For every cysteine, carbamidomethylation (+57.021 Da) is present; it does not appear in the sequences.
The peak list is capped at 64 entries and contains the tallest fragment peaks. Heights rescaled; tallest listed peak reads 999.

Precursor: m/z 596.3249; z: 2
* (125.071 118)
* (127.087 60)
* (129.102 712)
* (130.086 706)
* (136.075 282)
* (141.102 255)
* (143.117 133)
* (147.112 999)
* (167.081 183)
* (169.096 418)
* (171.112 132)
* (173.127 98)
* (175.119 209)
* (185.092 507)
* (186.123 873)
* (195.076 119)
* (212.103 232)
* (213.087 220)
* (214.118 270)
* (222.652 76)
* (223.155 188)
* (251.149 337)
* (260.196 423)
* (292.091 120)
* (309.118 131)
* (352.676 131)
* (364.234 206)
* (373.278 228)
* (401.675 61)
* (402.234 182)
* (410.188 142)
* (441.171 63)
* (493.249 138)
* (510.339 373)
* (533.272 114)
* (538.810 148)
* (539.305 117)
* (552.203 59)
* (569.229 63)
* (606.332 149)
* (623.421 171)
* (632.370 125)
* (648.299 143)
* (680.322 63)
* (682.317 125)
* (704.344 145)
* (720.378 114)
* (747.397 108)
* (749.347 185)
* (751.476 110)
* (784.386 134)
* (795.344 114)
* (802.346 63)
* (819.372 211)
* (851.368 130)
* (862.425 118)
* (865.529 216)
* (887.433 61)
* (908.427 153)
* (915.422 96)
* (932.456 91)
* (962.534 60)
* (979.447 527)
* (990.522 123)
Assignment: DPNNQLHIIK (confidence 0.99)
PTMs: none | Precursor error: -4.6 ppm | Share of listed intensity explained: 55% | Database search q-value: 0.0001 | Protein's organism: Mus musculus | Precursor neutral mass: 1190.635 Da
Interpreted peaks: 147.112 = y1; 260.196 = y2; 373.278 = y3; 510.339 = y4; 623.421 = y5; 751.476 = y6; 865.529 = y7; 538.810 = y9(2+); 213.087 = b2; 441.171 = b4; 569.229 = b5; 682.317 = b6; 819.372 = b7; 410.188 = b7(2+); 932.456 = b8; 129.102 = y1-18; 130.086 = y1-17; 962.534 = y8-17; 195.076 = b2-18; 309.118 = b3-18; 552.203 = b5-17; 802.346 = b7-17; 401.675 = b7-17(2+); 915.422 = b8-17; 185.092 = a2; 212.103 = int(PN); 223.155 = int(LH-28); 251.149 = int(LH); 364.234 = int(LHI); 493.249 = int(NQLH); 704.344 = int(PNNQLH)

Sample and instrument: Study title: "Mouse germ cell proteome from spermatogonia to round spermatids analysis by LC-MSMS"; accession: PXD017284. Sample from Mus musculus. Conditions of this sample: material: male germ cells; fraction: fraction 2. Digested with trypsin. Run on Q Exactive HF, fragmented with HCD.